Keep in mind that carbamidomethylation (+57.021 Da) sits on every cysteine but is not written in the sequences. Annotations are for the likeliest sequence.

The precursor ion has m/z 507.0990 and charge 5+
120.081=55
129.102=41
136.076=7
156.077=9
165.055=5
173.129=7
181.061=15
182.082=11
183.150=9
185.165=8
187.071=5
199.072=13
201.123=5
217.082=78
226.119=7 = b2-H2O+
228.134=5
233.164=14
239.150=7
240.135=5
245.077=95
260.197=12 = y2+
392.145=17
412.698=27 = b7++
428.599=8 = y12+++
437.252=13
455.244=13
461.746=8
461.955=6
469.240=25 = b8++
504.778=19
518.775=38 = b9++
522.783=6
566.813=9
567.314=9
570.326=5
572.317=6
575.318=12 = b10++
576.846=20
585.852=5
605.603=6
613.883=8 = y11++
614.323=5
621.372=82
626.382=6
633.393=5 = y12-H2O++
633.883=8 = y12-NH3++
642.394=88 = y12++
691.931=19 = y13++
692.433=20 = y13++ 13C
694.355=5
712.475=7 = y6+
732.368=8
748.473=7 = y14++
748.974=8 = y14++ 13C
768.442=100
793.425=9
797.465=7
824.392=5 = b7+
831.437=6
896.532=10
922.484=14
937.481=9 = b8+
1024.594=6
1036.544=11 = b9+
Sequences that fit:
1) DKSQIHDIVLVGGSTRIPKVQKL | fairly confident, 90%
Chemical formula: C112H195N33O33
Error: -0.4 ppm
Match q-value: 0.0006
Neutral mass: 2530.459 Da
Termini: one end was not made by the enzyme
Order taken from the database: D1-D7, G13-I17, P18-Q21, K22-L23

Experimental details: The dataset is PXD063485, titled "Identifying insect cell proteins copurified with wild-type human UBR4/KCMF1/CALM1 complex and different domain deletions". Taxon: Trichoplusia ni. Experimental condition: strain: High Five cells; material: purified recombinant human UBR4/KCMF1/CALM1 complex with copurified insect proteins; extract: HisTrap affinity and size-exclusion purification. Proteolysis was carried out with Asp-N. Recorded with HCD fragmentation (instrument: Orbitrap Exploris 480).